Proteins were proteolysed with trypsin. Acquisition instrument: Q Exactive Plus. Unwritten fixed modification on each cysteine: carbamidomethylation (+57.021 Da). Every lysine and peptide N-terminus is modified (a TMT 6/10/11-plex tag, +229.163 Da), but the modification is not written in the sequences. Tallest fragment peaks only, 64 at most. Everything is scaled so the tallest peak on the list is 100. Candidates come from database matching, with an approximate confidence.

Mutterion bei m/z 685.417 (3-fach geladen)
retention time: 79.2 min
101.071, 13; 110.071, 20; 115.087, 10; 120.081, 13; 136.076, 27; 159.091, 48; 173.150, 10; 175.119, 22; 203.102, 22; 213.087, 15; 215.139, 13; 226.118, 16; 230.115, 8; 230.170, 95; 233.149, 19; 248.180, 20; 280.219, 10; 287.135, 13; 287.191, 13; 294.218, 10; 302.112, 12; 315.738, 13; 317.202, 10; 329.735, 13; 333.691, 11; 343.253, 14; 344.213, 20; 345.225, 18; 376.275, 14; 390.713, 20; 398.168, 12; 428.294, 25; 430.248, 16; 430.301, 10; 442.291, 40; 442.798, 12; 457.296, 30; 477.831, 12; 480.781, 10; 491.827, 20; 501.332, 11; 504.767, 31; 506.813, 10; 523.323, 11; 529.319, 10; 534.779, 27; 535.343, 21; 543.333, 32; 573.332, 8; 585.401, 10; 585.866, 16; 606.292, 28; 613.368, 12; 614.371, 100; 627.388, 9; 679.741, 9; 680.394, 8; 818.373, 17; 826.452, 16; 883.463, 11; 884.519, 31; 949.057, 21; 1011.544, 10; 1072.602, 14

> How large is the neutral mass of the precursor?
2053.229 Da; that is (m/z − 1.00728) times 3.

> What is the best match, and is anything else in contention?
KAPQVSTPTLVEIGR
Certainty: 99%

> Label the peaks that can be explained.
175.12 = y1; 345.23 = y3; 573.33 = y5; 884.52 = y8; 1072.60 = y10; 294.22 = b1^2+; 329.74 = b2^2+; 442.29 = b4^2+; 491.83 = b5^2+; 535.34 = b6^2+; 585.87 = b7^2+; 679.74 = parent-17^3+; 101.07 = immonium Q; 230.17 = whole tag

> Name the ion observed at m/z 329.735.
m/z 329.735 represents b2^2+, namely the first 2 residues (KA), charge 2+.

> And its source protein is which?
Albumin (ALB, P35747), residues 437 to 451.

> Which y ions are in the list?
y1, y3, y5, y8 and y10.

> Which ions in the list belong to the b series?
b1, b2, b4, b5, b6 and b7.